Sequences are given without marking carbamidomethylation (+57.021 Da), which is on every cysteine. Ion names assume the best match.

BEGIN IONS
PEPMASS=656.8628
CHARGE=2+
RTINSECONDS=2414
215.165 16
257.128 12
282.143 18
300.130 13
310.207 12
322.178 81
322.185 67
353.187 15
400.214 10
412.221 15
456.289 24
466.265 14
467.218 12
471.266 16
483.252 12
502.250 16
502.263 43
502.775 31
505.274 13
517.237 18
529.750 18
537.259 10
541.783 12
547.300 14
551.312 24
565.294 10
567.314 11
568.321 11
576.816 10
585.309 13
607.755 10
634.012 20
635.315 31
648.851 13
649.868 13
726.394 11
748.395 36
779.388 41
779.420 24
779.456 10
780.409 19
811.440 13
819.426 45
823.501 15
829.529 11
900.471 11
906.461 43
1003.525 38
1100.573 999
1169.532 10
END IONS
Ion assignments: y2 at 322.19, y5 at 635.32, y6 at 748.40, y7 at 819.43, y8 at 906.46, y9 at 1003.53, y9 2+ at 502.26, y10 at 1100.57, b3 at 310.21, b8 at 779.46, y4-NH3 at 517.24, y10-H2O 2+ at 541.78, int(PPS) at 282.14, int(PPSAL) at 466.27, int(PPSALT) at 567.31
First choice: LVPPSALTPDFR (99%)
PTMs: none; Formula: C61H97N15O17; Monoisotopic mass: 1311.7187 Da; Precursor mass error: -5.8 ppm; Explained intensity: 70%; Bond coverage: 8 of 11; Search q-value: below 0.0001; From protein: Pyridine nucleotide-disulfide oxidoreductase domain-containing protein 2 (CCNA_03221, A0A0H3CEC1); Residues: 308-319; Precursor neutral mass: 1311.711 Da; Order taken from the database: L1-V2, P9-D10, F11-R12

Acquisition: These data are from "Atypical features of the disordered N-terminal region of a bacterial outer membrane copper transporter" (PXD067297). The sample under study is from Caulobacter vibrioides NA1000. Conditions of this sample: strain: NA1000; medium: PYE. enzyme=trypsin. Instrument used: timsTOF Pro.